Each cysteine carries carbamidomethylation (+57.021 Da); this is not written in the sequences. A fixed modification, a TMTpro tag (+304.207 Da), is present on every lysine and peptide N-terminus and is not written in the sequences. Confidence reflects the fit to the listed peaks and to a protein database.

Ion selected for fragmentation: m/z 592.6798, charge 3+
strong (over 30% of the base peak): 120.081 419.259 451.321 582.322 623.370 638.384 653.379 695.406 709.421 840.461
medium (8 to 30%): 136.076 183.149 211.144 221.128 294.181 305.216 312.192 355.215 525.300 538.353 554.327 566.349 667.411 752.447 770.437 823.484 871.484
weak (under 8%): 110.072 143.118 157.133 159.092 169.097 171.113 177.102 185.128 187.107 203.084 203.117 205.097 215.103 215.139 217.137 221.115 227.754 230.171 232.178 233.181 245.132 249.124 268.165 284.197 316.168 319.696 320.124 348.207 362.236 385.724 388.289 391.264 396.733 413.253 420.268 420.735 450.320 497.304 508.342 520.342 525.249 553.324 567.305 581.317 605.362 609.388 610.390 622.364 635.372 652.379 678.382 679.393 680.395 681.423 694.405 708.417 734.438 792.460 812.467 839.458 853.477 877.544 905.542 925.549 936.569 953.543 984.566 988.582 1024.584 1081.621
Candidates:
- GYIAMLAVDSK, probability 99%
Modified residues: only the fixed ones | Explained intensity: 40% | Protein: N-alpha-acetyltransferase 30 (NAA30, Q147X3) | Precursor neutral mass: 1775.018 Da
Ion assignments: y1+ at 451.32, y2+ at 538.35, y3+ at 653.38, y4+ at 752.45, y5+ at 823.48, y6+ at 936.57, b1+ at 362.24, b2+ at 525.30, b3+ at 638.38, b4+ at 709.42, b5+ at 840.46, b6+ at 953.54, b7+ at 1024.58, y2-H2O+ at 520.34, y3-H2O+ at 635.37, y4-H2O+ at 734.44, a2+ at 497.30, a3+ at 610.39, a4+ at 681.42, a5+ at 812.47, a6+ at 925.55, LAV internal at 284.20, IAM internal at 316.17, immonium Y at 136.08, whole tag at 305.22

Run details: Sampled organism(s): Homo sapiens. Recorded for this sample: material: cells. Proteins were subjected to digestion with trypsin. MS/MS fragmentation: HCD.